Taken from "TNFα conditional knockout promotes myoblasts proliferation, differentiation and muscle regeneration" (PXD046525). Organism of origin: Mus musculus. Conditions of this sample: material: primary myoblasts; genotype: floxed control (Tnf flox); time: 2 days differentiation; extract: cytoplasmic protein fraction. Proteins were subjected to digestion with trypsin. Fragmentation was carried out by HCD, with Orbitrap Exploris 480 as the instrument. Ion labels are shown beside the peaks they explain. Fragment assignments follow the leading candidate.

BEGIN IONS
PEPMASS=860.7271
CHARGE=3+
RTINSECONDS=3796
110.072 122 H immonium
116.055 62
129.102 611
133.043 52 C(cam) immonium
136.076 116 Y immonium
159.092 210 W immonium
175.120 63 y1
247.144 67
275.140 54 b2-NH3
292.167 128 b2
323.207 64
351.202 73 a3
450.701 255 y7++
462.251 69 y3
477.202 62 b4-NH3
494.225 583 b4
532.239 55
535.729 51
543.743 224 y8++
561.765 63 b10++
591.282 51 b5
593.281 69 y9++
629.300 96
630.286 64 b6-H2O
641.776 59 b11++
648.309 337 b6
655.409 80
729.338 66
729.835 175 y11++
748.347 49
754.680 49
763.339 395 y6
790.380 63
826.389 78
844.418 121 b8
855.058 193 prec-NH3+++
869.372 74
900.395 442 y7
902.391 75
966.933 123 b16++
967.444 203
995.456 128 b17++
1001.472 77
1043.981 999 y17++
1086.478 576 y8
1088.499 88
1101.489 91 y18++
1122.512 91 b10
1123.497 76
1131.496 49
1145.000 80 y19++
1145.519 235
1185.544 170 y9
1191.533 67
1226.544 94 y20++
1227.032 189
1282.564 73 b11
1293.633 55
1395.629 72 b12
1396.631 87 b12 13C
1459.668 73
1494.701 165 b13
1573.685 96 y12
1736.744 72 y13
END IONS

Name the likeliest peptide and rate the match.
KYSDPGPVYDC[+57.0215]LVWHDGETWR (prob. 0.99)

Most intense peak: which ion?
m/z 1043.981 is labelled y17++, which refers to the last 17 residues (PGPVYDCLVWHDGETWR), charge 2+.